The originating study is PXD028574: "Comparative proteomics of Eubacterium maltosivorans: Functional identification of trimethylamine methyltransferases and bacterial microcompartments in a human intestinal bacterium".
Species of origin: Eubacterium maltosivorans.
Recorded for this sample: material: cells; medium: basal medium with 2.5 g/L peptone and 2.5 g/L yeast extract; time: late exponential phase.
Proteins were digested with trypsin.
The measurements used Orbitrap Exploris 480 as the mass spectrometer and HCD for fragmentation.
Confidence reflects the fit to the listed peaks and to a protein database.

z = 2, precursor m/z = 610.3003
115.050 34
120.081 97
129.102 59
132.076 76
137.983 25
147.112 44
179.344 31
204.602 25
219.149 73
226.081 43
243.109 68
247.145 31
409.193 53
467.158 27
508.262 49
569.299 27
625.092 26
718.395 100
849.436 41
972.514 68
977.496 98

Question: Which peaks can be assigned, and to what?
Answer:
718.40 → y6
977.50 → y9
243.11 → b2
129.10 → y1-H2O
409.19 → y3
508.26 → y4
147.11 → y1
226.08 → b2-NH3
849.44 → y7

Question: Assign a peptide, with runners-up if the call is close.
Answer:
  NQGAMPLVMMK: 99%

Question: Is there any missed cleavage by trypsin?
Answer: No missed sites.

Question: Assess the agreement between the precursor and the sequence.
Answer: Taking 610.3034 as the calculated m/z, the error equals -5.1 ppm.

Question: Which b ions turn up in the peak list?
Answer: b2.